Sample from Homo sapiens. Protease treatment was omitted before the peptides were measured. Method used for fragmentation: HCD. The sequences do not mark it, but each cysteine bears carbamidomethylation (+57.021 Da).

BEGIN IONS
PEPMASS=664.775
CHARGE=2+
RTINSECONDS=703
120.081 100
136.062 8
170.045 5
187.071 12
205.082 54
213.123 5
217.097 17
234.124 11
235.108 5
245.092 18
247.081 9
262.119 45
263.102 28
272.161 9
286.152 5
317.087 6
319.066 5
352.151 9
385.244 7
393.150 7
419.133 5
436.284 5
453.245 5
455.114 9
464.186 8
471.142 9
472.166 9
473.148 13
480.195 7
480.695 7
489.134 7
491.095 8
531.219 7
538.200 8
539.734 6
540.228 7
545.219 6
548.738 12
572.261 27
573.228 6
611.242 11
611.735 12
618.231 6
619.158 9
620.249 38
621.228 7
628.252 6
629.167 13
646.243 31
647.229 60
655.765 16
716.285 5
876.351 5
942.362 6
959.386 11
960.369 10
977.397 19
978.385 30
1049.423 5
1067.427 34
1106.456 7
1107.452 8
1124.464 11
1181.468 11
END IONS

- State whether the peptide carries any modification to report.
  None to report.

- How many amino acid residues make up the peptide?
  Number of residues: 12.

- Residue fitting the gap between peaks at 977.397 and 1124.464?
  Here the gap is 147.067, a match for phenylalanine (F) with its residue mass of 147.068.

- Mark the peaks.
  205.08	y2
352.15	y3
540.23	y5
1067.43	y10
1181.47	y11
262.12	b2
876.35	b8
977.40	b9
1124.46	b10
620.25	b11++
187.07	y2-H2O
1049.42	y10-H2O
245.09	b2-NH3
959.39	b9-H2O
960.37	b9-NH3
480.20	b9-H2O++
1106.46	b10-H2O
611.24	b11-H2O++
611.74	b11-NH3++
234.12	a2
655.77	precursor-H2O++
235.11	FD-CO internal
263.10	FD internal
120.08	immonium F
480.70	b9-H2O++ M+1
1107.45	b10-H2O M+1

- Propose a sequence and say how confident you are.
  FNSDTHSSTFDA [confident]

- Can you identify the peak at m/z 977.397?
  The signal at m/z 977.397 is annotated b9: the first 9 residues (FNSDTHSST), charge 1+.

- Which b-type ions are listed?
  b2, b8, b9, b10 and b11.